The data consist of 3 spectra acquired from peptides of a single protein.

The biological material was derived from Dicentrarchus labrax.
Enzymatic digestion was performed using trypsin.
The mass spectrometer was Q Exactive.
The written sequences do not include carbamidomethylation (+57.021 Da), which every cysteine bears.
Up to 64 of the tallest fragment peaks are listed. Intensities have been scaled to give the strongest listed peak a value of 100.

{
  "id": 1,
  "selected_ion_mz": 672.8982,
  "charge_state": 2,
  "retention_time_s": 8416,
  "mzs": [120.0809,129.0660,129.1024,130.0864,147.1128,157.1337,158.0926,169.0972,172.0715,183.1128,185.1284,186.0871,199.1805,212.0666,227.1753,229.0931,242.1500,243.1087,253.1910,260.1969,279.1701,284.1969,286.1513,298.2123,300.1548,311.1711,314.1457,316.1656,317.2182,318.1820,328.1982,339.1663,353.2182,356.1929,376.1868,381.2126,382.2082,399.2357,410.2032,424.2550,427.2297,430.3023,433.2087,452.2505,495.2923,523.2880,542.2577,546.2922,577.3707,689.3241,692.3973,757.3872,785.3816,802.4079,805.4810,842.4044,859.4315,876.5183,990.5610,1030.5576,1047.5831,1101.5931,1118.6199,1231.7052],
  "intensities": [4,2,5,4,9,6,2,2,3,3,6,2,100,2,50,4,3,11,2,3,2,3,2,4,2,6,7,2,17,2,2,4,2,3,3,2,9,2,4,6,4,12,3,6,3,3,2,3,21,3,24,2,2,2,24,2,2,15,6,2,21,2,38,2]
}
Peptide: LLAGNALDFLGLK
Estimated confidence: 99%
Fragment ions:
120.08 → imm(F)
129.07 → int AG
129.10 → y1-H2O
130.09 → y1-NH3
147.11 → y1
157.13 → int LA-CO
158.09 → int NA-CO
172.07 → int GN
185.13 → int LA
186.09 → int NA
199.18 → a2
227.18 → b2
242.15 → int LAG
243.11 → int AGN
260.20 → y2
284.20 → int LGL
298.21 → b3
300.15 → int ALD
314.15 → int AGNA
317.22 → y3
318.18 → int FLG
356.19 → int LAGN
376.19 → int LDF
430.30 → y4
433.21 → int DFLG
452.25 → b5-NH3
523.29 → b6-NH3
577.37 → y5
692.40 → y6
805.48 → y7
876.52 → y8
990.56 → y9
1030.56 → y10-NH3
1047.58 → y10
1101.59 → y11-NH3
1118.62 → y11
1231.71 → y12

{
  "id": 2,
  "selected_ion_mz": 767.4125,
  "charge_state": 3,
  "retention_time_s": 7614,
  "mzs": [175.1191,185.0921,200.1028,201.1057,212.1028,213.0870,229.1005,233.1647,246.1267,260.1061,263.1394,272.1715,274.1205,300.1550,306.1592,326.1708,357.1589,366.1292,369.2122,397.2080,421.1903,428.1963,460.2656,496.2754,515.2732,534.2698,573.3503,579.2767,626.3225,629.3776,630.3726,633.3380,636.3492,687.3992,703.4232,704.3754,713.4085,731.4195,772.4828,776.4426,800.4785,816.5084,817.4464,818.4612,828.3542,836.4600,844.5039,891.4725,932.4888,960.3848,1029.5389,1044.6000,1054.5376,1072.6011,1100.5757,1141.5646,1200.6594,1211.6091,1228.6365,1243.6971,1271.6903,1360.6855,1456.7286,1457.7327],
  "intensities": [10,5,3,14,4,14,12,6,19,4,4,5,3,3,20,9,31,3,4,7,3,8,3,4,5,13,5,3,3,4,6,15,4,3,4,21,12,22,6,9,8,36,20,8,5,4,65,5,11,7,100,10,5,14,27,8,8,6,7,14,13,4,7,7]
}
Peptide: RFVGLGTLPMQAPDLAVVEMR
Estimated confidence: 99%
Fragment ions:
175.12 → y1
185.09 → int PD-CO
200.10 → int QA
201.11 → int PM-CO
213.09 → int PD
229.10 → int PM
260.11 → int MQ
300.16 → int DLA
306.16 → y2
326.17 → int PDL
357.16 → int PMQ
369.21 → int GTLP
397.21 → int APDL
428.20 → int PMQA
460.27 → b4
496.28 → int PDLAV
515.27 → y9++
534.27 → y4
573.35 → b5
630.37 → b6
633.34 → y5
636.35 → b12++
703.42 → a7
704.38 → y6
713.41 → b7-H2O
731.42 → b7
816.51 → a8
844.50 → b8
932.49 → y8
1029.54 → y9
1044.60 → a10
1072.60 → b10
1100.58 → y10
1200.66 → b11
1211.61 → y11-NH3
1228.64 → y11
1243.70 → a12
1271.69 → b12
1456.73 → y13
1457.73 → y13 iso1

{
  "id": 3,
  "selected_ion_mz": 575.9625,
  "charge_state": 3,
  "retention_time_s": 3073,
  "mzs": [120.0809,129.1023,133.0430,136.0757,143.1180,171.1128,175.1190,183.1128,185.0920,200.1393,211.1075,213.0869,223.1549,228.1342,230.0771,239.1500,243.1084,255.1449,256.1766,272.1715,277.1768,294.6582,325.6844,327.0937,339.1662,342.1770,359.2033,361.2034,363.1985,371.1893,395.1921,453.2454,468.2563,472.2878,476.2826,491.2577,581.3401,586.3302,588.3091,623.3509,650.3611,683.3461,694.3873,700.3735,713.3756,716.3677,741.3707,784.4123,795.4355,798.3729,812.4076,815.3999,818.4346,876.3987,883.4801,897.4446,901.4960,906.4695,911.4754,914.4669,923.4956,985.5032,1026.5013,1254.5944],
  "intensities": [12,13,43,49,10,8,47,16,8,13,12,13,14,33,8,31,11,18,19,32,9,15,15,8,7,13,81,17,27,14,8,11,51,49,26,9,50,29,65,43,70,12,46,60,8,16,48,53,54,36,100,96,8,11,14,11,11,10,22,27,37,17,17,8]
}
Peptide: VRPDLCAVDNNISPR
Estimated confidence: 99%
Fragment ions:
120.08 → b2-NH3++
133.04 → imm(C(cam))
143.12 → int AV-CO
171.11 → int AV
175.12 → y1
185.09 → int SP
213.09 → int PD
228.13 → y4-NH3++
230.08 → int DN
239.15 → b2-NH3
255.14 → y2-NH3
256.18 → b2
272.17 → y2
342.18 → y3-NH3
359.20 → y3
371.19 → b6++
468.26 → b4
472.29 → y4
581.34 → b5
586.33 → y5
683.35 → y6-NH3
700.37 → y6
713.38 → a6
741.37 → b6
784.41 → a7
798.37 → y7-NH3
812.41 → b7
815.40 → y7
883.48 → a8
897.44 → y8-NH3
911.48 → b8
914.47 → y8
985.50 → y9
1026.50 → b9
1254.59 → b11

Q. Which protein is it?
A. 2-amino-3-carboxymuconate-6-semialdehyde decarboxylase (acmsd, A0A8C4F9M6).

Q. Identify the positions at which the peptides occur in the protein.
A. RFVGLGTLPMQAPDLAVVEMR (110-130), VRPDLCAVDNNISPR (242-256), LLAGNALDFLGLK (319-331).

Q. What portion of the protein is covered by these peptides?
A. 15% of the sequence (49 out of 336 residues).